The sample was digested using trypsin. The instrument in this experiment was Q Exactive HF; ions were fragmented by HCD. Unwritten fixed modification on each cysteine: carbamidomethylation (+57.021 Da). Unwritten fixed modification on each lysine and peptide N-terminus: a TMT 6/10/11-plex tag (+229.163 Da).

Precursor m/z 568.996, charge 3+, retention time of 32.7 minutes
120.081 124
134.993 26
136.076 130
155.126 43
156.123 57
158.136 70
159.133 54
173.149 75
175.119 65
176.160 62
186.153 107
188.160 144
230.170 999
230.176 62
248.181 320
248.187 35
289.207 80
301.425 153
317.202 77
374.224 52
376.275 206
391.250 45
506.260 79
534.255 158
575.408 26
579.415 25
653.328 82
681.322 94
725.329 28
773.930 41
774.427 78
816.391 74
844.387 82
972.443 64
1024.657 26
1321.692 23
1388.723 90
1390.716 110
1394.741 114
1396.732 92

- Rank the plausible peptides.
  SGCFYQKK [99%]

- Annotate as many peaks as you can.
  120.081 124 immonium F
134.993 26 ?
136.076 130 immonium Y
155.126 43 ?
156.123 57 ?
158.136 70 ?
159.133 54 ?
173.149 75 ?
175.119 65 ?
176.160 62 ?
186.153 107 ?
188.160 144 ?
230.170 999 whole tag
230.176 62 ?
248.181 320 ?
248.187 35 ?
289.207 80 a1
301.425 153 ?
317.202 77 b1
374.224 52 b2
376.275 206 y1
391.250 45 ?
506.260 79 a3
534.255 158 b3
575.408 26 ?
579.415 25 ?
653.328 82 a4
681.322 94 b4
725.329 28 ?
773.930 41 ?
774.427 78 ?
816.391 74 a5
844.387 82 b5
972.443 64 b6
1024.657 26 y4
1321.692 23 ?
1388.723 90 ?
1390.716 110 ?
1394.741 114 ?
1396.732 92 ?

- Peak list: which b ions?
  b1, b2, b3, b4, b5 and b6.

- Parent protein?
  Myelin-associated oligodendrocyte basic protein (Mobp, Q9D2P8), residues 49 to 56.

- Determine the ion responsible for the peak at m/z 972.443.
  The signal at m/z 972.443 is annotated b6: the first 6 residues (SGCFYQ), charge 1+.

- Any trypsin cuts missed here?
  1 (after K7).